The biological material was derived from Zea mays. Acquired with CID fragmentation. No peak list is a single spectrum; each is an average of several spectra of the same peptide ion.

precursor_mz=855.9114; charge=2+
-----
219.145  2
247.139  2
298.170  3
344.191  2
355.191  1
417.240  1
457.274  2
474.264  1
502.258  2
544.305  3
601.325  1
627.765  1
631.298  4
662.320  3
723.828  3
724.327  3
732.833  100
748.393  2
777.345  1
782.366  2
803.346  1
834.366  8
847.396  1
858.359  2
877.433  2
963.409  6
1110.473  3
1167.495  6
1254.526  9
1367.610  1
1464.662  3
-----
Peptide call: FVPISGFEGDNMIER (confidence 99%)
Mods: none
Formula: C76H115N19O24S
Calculated mass: 1709.8083 Da
Intensity explained: 97%
Cleavages seen: 11 of 14
Interpreted peaks: {"a2": 219.145, "b2": 247.139, "internal PIS": 298.170, "b3": 344.191, "internal PISG": 355.191, "y3": 417.240, "b4": 457.274, "internal PISGF": 502.258, "b5": 544.305, "b6": 601.325, "y11 2+": 627.765, "internal PISGFE": 631.298, "y5": 662.320, "y13-H2O 2+": 723.828, "y13-H2O 2+ M+1": 724.327, "y13 2+": 732.833, "b7": 748.393, "y6": 777.345, "y14 2+": 782.366, "y7": 834.366, "b8": 877.433, "y8": 963.409, "y9": 1110.473, "y10": 1167.495, "y11": 1254.526, "y12": 1367.610, "y13": 1464.662}